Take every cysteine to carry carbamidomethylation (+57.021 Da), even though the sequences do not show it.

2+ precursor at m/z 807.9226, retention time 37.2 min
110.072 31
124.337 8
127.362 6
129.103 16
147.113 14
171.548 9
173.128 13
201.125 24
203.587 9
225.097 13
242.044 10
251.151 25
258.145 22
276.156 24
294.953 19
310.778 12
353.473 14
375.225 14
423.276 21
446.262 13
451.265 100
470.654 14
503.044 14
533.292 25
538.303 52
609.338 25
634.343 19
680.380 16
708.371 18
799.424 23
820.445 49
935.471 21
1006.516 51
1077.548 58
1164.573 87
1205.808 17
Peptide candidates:
* SILHSAADSVTSAVQ(deam)K: near certain
Modified residues: deamidation on Q15
Monoisotopic mass: 1613.8261 Da
Precursor mass error: +2.8 ppm
Matched intensity: 81%
Protein match: Syntaxin-binding protein 6 (STXBP6, Q8NFX7)
Residues: 153-168
Organism: Homo sapiens
Measured neutral mass: 1613.831 Da
Order taken from the database: S1-I2, L3-H4, S9-V10
Peaks accounted for: 147.113 y1; 276.156 y2; 375.225 y3; 446.262 y4; 533.292 y5; 634.343 y6; 820.445 y8; 935.471 y9; 1006.516 y10; 1077.548 y11; 1164.573 y12; 201.125 b2; 451.265 b4; 538.303 b5; 609.338 b6; 680.380 b7; 129.103 y1-18; 258.145 y2-18; 173.128 a2; 423.276 a4; 225.097 internal-HS; 251.151 internal-LH; 110.072 imm(H)

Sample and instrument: Species of origin: Homo sapiens. Fragmentation = HCD.